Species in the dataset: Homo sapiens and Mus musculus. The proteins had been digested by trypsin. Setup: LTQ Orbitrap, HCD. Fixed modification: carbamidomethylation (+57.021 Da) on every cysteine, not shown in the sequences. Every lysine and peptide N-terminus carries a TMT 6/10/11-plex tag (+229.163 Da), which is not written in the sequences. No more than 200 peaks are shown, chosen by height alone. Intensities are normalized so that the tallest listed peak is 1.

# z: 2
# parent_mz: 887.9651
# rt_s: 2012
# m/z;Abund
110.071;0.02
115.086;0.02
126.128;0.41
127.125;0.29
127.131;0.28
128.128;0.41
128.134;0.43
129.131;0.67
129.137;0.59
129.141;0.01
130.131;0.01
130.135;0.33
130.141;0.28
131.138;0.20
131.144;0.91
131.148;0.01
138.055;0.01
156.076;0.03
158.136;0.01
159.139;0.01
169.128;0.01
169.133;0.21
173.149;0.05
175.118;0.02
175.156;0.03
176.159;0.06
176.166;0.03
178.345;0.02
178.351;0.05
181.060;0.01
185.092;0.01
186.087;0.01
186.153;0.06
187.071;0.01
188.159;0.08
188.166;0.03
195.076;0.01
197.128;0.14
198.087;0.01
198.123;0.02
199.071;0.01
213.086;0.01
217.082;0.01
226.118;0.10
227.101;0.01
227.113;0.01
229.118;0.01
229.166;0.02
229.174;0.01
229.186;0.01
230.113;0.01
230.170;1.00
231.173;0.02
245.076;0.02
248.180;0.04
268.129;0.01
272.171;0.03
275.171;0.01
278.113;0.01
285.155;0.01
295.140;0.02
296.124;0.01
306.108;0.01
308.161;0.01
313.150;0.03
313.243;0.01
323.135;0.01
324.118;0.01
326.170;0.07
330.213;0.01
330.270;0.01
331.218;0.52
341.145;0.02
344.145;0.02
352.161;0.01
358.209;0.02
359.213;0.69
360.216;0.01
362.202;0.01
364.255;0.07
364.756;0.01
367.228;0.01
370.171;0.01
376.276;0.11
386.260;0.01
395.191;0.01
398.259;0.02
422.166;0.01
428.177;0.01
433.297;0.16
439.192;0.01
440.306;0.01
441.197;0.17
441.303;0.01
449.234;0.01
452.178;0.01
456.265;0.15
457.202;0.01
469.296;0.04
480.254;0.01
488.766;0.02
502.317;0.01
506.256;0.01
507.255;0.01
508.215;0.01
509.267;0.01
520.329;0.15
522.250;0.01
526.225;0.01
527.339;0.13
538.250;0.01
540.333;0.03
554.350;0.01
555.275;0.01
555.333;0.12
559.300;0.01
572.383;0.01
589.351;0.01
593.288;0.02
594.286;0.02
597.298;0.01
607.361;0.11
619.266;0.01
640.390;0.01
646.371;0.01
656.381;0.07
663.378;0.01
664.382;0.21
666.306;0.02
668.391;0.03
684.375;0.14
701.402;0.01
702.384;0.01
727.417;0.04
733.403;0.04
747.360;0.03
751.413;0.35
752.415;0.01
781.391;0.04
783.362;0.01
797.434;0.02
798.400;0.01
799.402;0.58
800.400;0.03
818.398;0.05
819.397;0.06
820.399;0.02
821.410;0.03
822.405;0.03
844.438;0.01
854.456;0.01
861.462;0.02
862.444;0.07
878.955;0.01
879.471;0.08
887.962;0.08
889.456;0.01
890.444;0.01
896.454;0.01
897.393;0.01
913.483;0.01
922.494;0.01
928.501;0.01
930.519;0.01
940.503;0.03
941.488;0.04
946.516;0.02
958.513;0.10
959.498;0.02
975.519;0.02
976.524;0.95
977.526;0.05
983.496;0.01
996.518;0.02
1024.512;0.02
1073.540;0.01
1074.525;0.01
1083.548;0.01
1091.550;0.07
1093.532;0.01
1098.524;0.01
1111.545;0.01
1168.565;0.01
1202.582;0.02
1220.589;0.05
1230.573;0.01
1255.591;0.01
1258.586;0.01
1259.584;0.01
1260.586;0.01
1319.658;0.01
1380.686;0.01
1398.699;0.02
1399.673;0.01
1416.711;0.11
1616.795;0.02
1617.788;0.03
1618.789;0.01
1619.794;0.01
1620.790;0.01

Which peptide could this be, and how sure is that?
EPVEDPQSGSSGK - firm

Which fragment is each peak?
230.170 = cleaved tag, 976.524 = y8, 131.144 = reporter ion, 359.213 = b1, 129.131 = reporter ion, 129.137 = reporter ion, 799.402 = b5, 331.218 = a1, 128.134 = reporter ion, 126.128 = reporter ion, 128.128 = reporter ion, 751.413 = y6, 130.135 = reporter ion, 127.125 = reporter ion, 127.131 = reporter ion, 130.141 = reporter ion, 169.133 = int(PV-CO), 664.382 = y5, 131.138 = reporter ion, 441.197 = int(PVED), 433.297 = y2, 520.329 = y3, 456.265 = b2, 684.375 = b4, 197.128 = int(PV), 527.339 = a3, 555.333 = b3, 376.276 = y1, 1416.711 = y12, 607.361 = y4, 226.118 = int(PQ), 958.513 = y8-H2O, 879.471 = y7, 887.962 = prec++, 1091.550 = y9, 656.381 = a4, 326.170 = int(PVE), 862.444 = y7-NH3, 977.526 = y8 13C, 1220.589 = y10, 781.391 = b5-H2O, 733.403 = y6-H2O, 313.150 = int(PQS), 800.400 = b5 13C, 1024.512 = b7, 344.145 = int(VED), 959.498 = y8-NH3, 488.766 = y8++, 341.145 = int(DPQ), 295.140 = int(PQS-H2O), 861.462 = y7-H2O, 231.173 = cleaved tag 13C, 198.123 = int(PQ-CO), 666.306 = int(PVEDPQ), 1202.582 = y10-H2O, 1398.699 = y12-H2O, 245.076 = int(ED), 996.518 = a7, 589.351 = y4-H2O, 538.250 = int(PVEDP), 370.171 = int(PQSG), 1073.540 = y9-H2O, 457.202 = int(PQSGS), 229.118 = int(VE), 502.317 = y3-H2O, 646.371 = y5-H2O, 878.955 = prec-H2O++, 1255.591 = b10, 480.254 = y8-NH3++, 213.086 = int(DP), 1111.545 = b8, 896.454 = b6, 131.148 = reporter ion, 360.216 = b1 13C, 185.092 = int(DP-CO), 428.177 = int(DPQS), 1074.525 = y9-NH3, 130.131 = reporter ion, 752.415 = y6 13C, 217.082 = int(ED-CO), 1093.532 = b8-H2O, 129.141 = reporter ion, 1083.548 = a8, 1319.658 = y11, 308.161 = int(PVE-H2O), 1168.565 = b9

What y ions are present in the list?
y1, y2, y3, y4, y5, y6, y7, y8, y9, y10, y11 and y12.

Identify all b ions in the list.
b1, b2, b3, b4, b5, b6, b7, b8, b9 and b10.